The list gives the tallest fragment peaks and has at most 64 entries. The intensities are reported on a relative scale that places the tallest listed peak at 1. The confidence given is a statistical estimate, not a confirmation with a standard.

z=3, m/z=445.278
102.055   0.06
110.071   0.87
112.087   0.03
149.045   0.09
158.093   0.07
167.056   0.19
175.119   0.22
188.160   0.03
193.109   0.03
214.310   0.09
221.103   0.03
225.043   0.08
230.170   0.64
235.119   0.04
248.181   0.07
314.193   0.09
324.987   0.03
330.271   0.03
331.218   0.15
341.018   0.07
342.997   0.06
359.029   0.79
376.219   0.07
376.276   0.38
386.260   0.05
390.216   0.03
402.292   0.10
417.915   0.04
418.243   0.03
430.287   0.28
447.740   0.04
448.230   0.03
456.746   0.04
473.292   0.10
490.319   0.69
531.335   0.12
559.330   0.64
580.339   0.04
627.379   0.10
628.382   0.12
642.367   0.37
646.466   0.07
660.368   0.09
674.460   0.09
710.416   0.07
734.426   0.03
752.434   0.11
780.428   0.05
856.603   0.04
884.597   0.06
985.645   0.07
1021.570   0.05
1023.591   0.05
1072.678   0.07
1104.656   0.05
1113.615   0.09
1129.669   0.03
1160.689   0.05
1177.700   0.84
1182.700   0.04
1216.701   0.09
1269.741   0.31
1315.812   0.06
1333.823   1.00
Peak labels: 175.12 is y1, 660.37 is y6, 674.46 is b2, 386.26 is b3 2+, 884.60 is b4, 985.65 is b5, 1072.68 is b6, 158.09 is y1-NH3, 646.47 is a2, 856.60 is a4, 1333.82 is parent, 112.09 is Imm-R-NH3, 230.17 is tag ion
Suggested sequence: (+229.16)-SK(+229.16)PLTSSR, probable, 90%
Modifications: a TMT 6/10/11-plex tag on the N-terminus and a TMT 6/10/11-plex tag on K2
Elemental formula: C52[13C]8H106N14[15N]2O17
Bond coverage: 6 of 7
Protein: Ubiquitin carboxyl-terminal hydrolase 28 (USP28, Q96RU2)
Location: 512-519
Organism: Homo sapiens
Neutral mass: 1332.812 Da

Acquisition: The biological source of the sample is Homo sapiens. The sample: material: esophageal biopsy; multiplexed: Barrett's esophagus, paired adjacent normal and non-Barrett's control biopsies. Enzyme: trypsin. The spectra were recorded on Q Exactive HF-X. Fragment m/z values are singly charged equivalents where a charge could be assigned, and as recorded otherwise.